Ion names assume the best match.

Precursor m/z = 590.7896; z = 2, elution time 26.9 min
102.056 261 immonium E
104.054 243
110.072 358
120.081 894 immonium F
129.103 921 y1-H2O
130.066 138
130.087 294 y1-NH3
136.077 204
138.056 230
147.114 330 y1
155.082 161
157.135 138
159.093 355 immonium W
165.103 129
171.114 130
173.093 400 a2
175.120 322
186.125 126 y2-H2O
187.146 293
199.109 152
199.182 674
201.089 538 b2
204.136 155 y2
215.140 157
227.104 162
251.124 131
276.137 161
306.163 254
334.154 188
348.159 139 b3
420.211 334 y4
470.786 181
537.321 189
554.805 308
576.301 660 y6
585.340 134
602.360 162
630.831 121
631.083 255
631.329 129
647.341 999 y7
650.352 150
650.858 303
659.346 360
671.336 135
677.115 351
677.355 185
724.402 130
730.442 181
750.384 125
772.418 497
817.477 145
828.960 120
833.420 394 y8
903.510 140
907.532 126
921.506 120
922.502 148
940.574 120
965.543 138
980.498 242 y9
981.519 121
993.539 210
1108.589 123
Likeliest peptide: AEFWAGVTDGK
ID confidence: almost certain
Modified residues: none
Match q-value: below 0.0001
Species: Acididesulfobacillus acetoxydans
Observed mass: 1179.565 Da
Order not fixed by the main ion series: A1-E2, G6-V7, T8-D9

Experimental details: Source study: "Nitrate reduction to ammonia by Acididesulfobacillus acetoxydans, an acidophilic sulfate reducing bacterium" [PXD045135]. Biological source: Acididesulfobacillus acetoxydans. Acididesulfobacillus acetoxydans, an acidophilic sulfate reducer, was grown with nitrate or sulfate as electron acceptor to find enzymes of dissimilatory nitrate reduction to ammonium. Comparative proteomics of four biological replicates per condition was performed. Sample conditions: strain: DSM 29876; material: cells; medium: anoxic basal medium with glycerol and yeast extract; time: mid-exponential phase; treatment: nitrate as electron acceptor (20 mM nitrate). Protease used: trypsin. MS instrument: Orbitrap Exploris 480 | fragmentation: HCD.